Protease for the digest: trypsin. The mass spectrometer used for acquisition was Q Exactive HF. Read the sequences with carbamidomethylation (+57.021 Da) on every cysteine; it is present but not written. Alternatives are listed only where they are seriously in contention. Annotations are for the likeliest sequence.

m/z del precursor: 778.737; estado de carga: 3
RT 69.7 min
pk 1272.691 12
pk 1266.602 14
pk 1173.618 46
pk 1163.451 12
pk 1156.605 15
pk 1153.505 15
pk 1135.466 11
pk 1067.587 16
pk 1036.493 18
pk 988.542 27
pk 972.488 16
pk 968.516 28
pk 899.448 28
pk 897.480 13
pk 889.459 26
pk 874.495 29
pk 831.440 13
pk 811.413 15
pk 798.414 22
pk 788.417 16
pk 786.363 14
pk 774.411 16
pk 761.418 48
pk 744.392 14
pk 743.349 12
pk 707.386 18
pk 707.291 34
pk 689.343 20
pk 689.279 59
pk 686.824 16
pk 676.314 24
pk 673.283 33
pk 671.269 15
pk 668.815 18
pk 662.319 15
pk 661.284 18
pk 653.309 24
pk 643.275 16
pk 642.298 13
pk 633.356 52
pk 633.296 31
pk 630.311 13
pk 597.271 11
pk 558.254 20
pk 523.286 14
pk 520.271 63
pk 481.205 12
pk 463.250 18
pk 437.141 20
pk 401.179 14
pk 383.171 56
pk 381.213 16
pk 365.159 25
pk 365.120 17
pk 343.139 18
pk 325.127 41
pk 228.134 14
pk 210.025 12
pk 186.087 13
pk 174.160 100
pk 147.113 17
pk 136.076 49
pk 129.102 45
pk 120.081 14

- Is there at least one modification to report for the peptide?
  No.

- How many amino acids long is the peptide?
  Length: 23 residues.

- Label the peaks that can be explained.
  147.11: y1 +K, 463.25: y5, 520.27: y6 +G, 633.36: y7 +I, 761.42: y8 +Q, 381.21: y8²⁺, 874.50: y9 +L, 988.54: y10 +N, 1173.62: y12 +GQ, 1272.69: y13 +V, 558.25: b6, 673.28: b7 +D, 786.36: b8 +L, 899.45: b9 +I, 129.10: y1-H2O, 744.39: y8-NH3, 1156.61: y12-NH3, 228.13: int IGG, 136.08: Y immonium

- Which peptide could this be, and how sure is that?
  * ASDGNIDLIYVGQNLQIGGSATK - confident, 99%

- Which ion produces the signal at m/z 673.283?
  m/z 673.283, ion b7, the first 7 residues (ASDGNID), charge 1+.

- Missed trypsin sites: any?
  None were missed.

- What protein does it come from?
  LysM peptidoglycan-binding domain-containing protein (JH395_06210, A0AAP1JI66, Lactiplantibacillus plantarum), residues 63 to 85; number of other genes with the same peptide: 2.

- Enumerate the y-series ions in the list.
  y1, y5, y6, y7, y8, y9, y10, y12 and y13.